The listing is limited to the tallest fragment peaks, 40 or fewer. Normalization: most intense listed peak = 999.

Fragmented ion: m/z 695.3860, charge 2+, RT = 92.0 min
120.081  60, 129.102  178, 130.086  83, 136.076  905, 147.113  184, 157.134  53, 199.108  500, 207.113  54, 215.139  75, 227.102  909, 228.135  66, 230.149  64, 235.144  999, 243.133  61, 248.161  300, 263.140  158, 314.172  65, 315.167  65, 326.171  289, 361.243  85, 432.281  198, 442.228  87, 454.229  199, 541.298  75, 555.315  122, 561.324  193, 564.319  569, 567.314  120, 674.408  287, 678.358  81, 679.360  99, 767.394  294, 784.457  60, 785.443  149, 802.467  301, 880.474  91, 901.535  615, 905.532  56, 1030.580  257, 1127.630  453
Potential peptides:
1. YVPEVQLEAITK: 99%
Mods: none | Calculated monoisotopic mass: 1388.7551 Da | Error: +1.7 ppm | Explained intensity: 90% | Protein match: Trigger factor (tig, A0AAI8ML35) | Taxon: Helicobacter cinaedi | Precursor neutral mass: 1388.757 Da
Peak assignments: 235.144 is a2 | 227.102 is internal-PE | 136.076 is immonium Y | 901.535 is y8 | 564.319 is y10^2+ | 199.108 is internal-PE-CO | 1127.630 is y10 | 802.467 is y7 | 248.161 is y2 | 326.171 is internal-VPE | 674.408 is y6 | 1030.580 is y9 | 454.229 is internal-PEVQ | 432.281 is y4 | 561.324 is y5 | 147.113 is y1 | 129.102 is y1-H2O | 263.140 is b2 | 785.443 is y7-NH3 | 555.315 is y10-H2O^2+ | 567.314 is internal-PEVQL | 442.228 is internal-QLEA | 361.243 is y3 | 130.086 is y1-NH3 | 215.139 is internal-IT | 228.135 is internal-VQ | 314.172 is internal-LEA | 230.149 is y2-H2O | 243.133 is internal-LE | 784.457 is y7-H2O

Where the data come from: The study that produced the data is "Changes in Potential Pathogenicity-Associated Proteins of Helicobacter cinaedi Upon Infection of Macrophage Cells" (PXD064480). The sample comes from Helicobacter cinaedi CCUG 18818 = ATCC BAA-847. Bacterial cells lysed in SDS/urea, reduced with DTT, alkylated with iodoacetamide, trypsin digested, StageTip desalted; nanoLC on 50 cm C18 column, Q Exactive HF-X DDA top-15 HCD; Mascot and X! Tandem search. Enzyme: trypsin.